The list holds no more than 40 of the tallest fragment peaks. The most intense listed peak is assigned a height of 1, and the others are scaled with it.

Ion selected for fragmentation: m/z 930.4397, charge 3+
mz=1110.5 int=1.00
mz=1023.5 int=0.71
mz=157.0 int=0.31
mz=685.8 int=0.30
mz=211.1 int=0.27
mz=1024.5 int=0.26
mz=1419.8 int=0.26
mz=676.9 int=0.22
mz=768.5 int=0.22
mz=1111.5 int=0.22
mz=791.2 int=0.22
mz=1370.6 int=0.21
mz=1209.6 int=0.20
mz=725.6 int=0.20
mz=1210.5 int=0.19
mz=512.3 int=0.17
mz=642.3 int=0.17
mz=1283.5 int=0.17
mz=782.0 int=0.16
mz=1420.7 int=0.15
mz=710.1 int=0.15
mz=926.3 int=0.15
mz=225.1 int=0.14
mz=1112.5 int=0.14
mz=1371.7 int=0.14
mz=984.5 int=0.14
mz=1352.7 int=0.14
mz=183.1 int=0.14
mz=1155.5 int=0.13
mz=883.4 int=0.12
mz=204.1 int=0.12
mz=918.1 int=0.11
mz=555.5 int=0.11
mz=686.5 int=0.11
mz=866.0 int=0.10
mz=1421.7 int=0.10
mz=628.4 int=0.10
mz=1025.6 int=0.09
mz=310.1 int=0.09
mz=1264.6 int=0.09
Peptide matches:
- SHSTGGLQDTGNQSPLVSPSAMSSSATGK (90%)
Mods: none; Formula: C112H185N35O46S; Calculated mass: 2788.2934 Da; Precursor mass error: +1.4 ppm; Share of listed intensity explained: 75%; Bonds covered: 11 of 28; Protein match: Neuron navigator 3 (Nav3, Q80TN7); Protein's organism: Mus musculus; Precursor neutral mass: 2788.297 Da
Assigned peaks:
mz=1110.5 int=1.00 y12
mz=1023.5 int=0.71 y11
mz=157.0 int=0.31 b3^2
mz=685.8 int=0.30 b14^2
mz=211.1 int=0.27 ?
mz=1024.5 int=0.26 y11+i
mz=1419.8 int=0.26 y15
mz=676.9 int=0.22 b14-H2O^2
mz=768.5 int=0.22 y8 or b8
mz=1111.5 int=0.22 y12+i
mz=791.2 int=0.22 b16^2
mz=1370.6 int=0.21 b14
mz=1209.6 int=0.20 y13
mz=725.6 int=0.20 ?
mz=1210.5 int=0.19 y13+i
mz=512.3 int=0.17 y11^2 or b11-H2O^2
mz=642.3 int=0.17 b13^2
mz=1283.5 int=0.17 b13 or y27^2
mz=782.0 int=0.16 b16-H2O^2
mz=1420.7 int=0.15 y15+i
mz=710.1 int=0.15 ?
mz=926.3 int=0.15 ?
mz=225.1 int=0.14 b2
mz=1112.5 int=0.14 ?
mz=1371.7 int=0.14 b14+i
mz=984.5 int=0.14 b10
mz=1352.7 int=0.14 ?
mz=183.1 int=0.14 ?
mz=1155.5 int=0.13 b12
mz=883.4 int=0.12 b9
mz=204.1 int=0.12 y2
mz=918.1 int=0.11 ?
mz=555.5 int=0.11 ?
mz=686.5 int=0.11 ?
mz=866.0 int=0.10 y18-H2O^2
mz=1421.7 int=0.10 ?
mz=628.4 int=0.10 ?
mz=1025.6 int=0.09 ?
mz=310.1 int=0.09 ?
mz=1264.6 int=0.09 ?

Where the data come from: The sample is from Mus musculus. Conditions of this sample: strain: Swiss; material: brain synaptic membrane fraction; time: postnatal day 15. The protease here was trypsin. Fragmentation by HCD; spectra measured on Orbitrap Fusion. The fragment scans are low resolution (about ±0.5 m/z).